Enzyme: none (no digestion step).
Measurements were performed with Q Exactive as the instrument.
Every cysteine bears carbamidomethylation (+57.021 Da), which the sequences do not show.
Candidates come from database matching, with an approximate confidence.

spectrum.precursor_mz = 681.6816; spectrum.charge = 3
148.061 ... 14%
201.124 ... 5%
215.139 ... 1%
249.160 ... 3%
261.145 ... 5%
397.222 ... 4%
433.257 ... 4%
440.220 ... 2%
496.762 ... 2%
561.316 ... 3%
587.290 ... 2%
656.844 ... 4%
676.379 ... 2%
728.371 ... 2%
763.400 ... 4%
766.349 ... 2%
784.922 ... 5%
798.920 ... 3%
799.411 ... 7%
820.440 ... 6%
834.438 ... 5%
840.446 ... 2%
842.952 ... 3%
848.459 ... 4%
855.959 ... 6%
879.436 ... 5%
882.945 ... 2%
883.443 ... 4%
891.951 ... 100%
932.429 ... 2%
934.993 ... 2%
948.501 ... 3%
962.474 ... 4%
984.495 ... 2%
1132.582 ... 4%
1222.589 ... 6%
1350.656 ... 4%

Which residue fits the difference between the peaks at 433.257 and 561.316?
The residue mass of glutamine (Q) is 128.059, which matches the gap of 128.059.

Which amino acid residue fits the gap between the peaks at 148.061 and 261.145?
A residue mass of 113.084, that of leucine or isoleucine (L/I), matches the observed gap of 113.084.

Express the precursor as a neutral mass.
With 1.00728 as the proton mass, (m/z − 1.00728) × 3 = 2042.023 Da.

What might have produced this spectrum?
YLRQPYYATRVNAADIE
Chance of being right: 99%

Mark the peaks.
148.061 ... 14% y1
201.124 ... 5% ?
215.139 ... 1% ?
249.160 ... 3% a2
261.145 ... 5% y2
397.222 ... 4% ?
433.257 ... 4% b3
440.220 ... 2% ?
496.762 ... 2% ?
561.316 ... 3% b4
587.290 ... 2% ?
656.844 ... 4% b10(2+)
676.379 ... 2% ?
728.371 ... 2% ?
763.400 ... 4% b12(2+)
766.349 ... 2% ?
784.922 ... 5% ?
798.920 ... 3% b13(2+)
799.411 ... 7% ?
820.440 ... 6% ?
834.438 ... 5% b14(2+)
840.446 ... 2% ?
842.952 ... 3% ?
848.459 ... 4% ?
855.959 ... 6% ?
879.436 ... 5% ?
882.945 ... 2% b15-H2O(2+)
883.443 ... 4% b15-NH3(2+)
891.951 ... 100% b15(2+)
932.429 ... 2% ?
934.993 ... 2% ?
948.501 ... 3% b16(2+)
962.474 ... 4% ?
984.495 ... 2% b7
1132.582 ... 4% ?
1222.589 ... 6% ?
1350.656 ... 4% ?

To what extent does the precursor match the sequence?
Since the calculated m/z is 681.6813, the error works out to +0.4 ppm.

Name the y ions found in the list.
y1 and y2.

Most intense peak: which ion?
Ion b15(2+) is the peak at m/z 891.951: the first 15 residues (YLRQPYYATRVNAAD), charge 2+.